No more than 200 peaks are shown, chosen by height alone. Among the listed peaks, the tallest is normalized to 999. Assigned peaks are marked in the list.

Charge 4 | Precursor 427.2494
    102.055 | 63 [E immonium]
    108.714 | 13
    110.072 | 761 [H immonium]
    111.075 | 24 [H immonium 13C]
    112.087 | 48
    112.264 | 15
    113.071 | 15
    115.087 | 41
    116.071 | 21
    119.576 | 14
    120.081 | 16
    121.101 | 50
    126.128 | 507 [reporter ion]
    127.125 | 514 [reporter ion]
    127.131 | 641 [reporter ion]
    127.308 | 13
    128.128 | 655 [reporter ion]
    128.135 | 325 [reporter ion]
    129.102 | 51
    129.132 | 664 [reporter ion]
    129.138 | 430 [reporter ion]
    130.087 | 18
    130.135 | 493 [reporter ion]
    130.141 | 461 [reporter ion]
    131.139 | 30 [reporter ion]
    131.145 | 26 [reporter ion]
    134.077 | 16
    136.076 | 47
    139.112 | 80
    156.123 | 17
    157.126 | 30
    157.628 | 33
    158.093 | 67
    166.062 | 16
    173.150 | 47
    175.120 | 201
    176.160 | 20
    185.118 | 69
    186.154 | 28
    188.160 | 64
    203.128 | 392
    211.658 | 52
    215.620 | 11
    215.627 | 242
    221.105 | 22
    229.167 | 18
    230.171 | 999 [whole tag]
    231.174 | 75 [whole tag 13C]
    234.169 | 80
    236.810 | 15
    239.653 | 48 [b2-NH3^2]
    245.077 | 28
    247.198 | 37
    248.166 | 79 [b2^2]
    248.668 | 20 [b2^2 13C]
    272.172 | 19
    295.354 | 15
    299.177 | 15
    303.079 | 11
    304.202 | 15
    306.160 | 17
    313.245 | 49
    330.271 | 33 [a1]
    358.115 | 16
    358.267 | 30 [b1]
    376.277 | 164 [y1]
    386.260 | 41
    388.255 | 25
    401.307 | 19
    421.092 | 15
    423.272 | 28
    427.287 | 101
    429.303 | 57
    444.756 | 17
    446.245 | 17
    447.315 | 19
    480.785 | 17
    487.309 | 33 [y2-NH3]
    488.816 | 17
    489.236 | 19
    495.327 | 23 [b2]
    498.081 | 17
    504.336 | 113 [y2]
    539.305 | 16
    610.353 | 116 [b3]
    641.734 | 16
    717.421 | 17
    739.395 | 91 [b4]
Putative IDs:
  [TMT6plex]-KHDEINHVQK[TMT6plex] - 40%
  K[TMT6plex]HDEINHVQK[TMT6plex] - 20%
  something unlisted - 40%
Positional isomers that this scan does not fully resolve.

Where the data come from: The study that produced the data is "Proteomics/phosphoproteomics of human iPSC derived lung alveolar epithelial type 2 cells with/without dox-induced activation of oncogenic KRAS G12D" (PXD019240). The origin of the sample is Homo sapiens. The proteins were cleaved with trypsin. Mass spectrometer: Q Exactive HF-X. These are deconvoluted peaks, so an ion of higher charge, the precursor included, can appear at its 1+ m/z.